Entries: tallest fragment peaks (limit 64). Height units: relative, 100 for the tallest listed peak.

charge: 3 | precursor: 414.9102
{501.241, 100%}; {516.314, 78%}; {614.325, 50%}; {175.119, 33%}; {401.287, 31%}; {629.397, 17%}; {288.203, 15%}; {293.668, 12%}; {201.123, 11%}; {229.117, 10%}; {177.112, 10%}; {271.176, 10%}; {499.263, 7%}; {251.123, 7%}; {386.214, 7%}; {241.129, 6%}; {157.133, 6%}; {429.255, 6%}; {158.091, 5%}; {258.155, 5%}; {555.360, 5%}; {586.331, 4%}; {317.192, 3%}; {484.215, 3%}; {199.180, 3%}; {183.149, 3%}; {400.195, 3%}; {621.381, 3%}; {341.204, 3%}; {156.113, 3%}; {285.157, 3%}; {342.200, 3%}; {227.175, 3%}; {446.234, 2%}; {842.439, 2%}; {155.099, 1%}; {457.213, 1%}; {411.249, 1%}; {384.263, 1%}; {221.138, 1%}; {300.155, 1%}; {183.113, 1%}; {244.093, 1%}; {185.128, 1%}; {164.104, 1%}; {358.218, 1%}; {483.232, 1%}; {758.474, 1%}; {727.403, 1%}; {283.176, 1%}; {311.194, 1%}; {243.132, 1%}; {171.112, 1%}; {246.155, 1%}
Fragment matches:
mz,ion
175.119,y1
288.203,y2
401.287,y3
516.314,y4
629.397,y5
429.255,y7^2
258.155,b2
386.214,b3
501.241,b4
251.123,b4^2
614.325,b5
727.403,b6
842.439,b7
158.091,y1-NH3
271.176,y2-NH3
384.263,y3-NH3
241.129,b2-NH3
483.232,b4-H2O
484.215,b4-NH3
358.218,a3
586.331,a5
199.180,int. LI-CO
201.123,int. DL-CO
227.175,int. LI
229.117,int. DL
244.093,int. QD
342.200,int. DLI
400.195,int. RQD
Best hit: TRQDLIDLLR
Match probability: 0.99
Other contenders: none
Chemical formula: C53H95N17O17
Calculated monoisotopic mass: 1241.7092 Da
Matched intensity: 85%
Backbone bonds with an ion: 8 of 9
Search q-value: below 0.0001
Protein: ABC transporter substrate-binding protein (SPO0189, Q5LWY1)
Species: Ruegeria pomeroyi

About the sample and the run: The study covers Alteromonas macleodii and Ruegeria pomeroyi DSS-3. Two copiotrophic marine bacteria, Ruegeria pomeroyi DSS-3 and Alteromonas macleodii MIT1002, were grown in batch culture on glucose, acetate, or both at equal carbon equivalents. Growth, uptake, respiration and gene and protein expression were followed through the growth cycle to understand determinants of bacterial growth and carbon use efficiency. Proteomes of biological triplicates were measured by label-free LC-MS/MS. Conditions of this sample: strain: DSS-3; material: cells; medium: acetate. Proteins were proteolysed with trypsin. MS used: Orbitrap Fusion.